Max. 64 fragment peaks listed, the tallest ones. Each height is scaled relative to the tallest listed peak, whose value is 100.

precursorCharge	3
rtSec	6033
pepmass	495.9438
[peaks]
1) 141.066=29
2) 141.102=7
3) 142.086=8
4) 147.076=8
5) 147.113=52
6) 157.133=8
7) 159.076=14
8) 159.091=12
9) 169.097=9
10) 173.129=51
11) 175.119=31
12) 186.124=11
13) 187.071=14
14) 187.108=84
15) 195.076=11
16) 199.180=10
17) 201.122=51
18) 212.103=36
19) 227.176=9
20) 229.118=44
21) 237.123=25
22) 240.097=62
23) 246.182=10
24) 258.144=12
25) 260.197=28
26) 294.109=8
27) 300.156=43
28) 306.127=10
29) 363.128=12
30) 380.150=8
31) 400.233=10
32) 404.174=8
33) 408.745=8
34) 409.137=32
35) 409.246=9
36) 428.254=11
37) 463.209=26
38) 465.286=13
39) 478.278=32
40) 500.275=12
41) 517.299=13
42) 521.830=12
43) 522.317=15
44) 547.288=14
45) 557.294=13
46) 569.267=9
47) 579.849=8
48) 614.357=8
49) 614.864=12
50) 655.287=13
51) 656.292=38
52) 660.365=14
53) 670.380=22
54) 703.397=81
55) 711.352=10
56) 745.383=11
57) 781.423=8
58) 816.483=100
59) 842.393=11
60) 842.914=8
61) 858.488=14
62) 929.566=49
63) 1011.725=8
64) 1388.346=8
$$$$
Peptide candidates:
1. EQADLLLK[Carboxymethyl]QELK [75%]
2. other [25%]
Neutral mass: 1484.810 Da
Assigned peaks: 147.113 = y1 +K, 260.197 = y2 +L, 517.299 = y4 +QE, 703.397 = y5 +K[Carboxymethyl], 816.483 = y6 +L, 408.745 = y6++, 929.566 = y7 +L, 465.286 = y7++, 521.830 = y8++ +L, 614.864 = y10++ +AD, 500.275 = y4-NH3, 400.233 = y6-NH3++, 670.380 = y11-NH3++, 240.097 = b2-H2O, 300.156 = int. ADL, 557.294 = int. LK[Carboxymethyl]QE

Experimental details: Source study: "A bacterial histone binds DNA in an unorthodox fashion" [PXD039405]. Sample conditions: organism: Bdellovibrio bacteriovorus; material: cells; extract: whole cell extract; method: Q Exactive, HCD, 120 min gradient. Proteins were proteolysed with trypsin. Fragmentation was done with HCD.